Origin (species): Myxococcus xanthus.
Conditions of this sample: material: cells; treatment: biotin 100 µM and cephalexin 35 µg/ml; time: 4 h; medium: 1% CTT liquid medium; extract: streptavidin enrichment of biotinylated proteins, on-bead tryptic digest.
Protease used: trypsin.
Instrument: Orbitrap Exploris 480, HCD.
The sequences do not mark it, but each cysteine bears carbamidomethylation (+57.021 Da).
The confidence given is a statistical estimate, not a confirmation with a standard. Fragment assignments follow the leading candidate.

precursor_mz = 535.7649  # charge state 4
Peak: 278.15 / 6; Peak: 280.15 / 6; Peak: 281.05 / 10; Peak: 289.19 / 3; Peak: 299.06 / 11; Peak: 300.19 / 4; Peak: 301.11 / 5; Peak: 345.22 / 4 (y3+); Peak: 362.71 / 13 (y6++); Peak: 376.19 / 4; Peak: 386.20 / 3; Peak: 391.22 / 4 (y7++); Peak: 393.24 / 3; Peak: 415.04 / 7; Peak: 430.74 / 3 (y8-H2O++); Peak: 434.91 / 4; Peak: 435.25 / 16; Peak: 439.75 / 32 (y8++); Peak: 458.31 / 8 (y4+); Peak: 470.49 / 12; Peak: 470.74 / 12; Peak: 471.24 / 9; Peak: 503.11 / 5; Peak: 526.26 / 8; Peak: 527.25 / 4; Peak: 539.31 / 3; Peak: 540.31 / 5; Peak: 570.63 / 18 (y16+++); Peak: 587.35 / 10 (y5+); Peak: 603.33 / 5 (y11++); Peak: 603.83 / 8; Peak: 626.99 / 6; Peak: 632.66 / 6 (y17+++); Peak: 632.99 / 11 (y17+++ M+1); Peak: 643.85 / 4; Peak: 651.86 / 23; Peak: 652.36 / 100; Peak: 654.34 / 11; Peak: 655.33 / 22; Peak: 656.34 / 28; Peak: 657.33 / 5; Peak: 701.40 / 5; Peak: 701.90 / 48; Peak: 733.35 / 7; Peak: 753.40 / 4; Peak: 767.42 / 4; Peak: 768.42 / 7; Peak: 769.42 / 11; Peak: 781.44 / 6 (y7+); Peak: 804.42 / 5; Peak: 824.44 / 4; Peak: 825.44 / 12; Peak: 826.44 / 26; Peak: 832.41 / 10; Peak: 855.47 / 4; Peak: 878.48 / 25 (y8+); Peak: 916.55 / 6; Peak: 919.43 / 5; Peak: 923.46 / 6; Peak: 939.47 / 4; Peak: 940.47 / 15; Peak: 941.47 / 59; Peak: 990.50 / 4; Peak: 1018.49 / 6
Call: DEWGGSRFPMVPGHEIIGR (0.99)
Calculated monoisotopic mass: 2139.0320 Da
Bond coverage: 9 of 18
Order taken from the database: D1-E2, G4-F8, P9-V11, I17-R19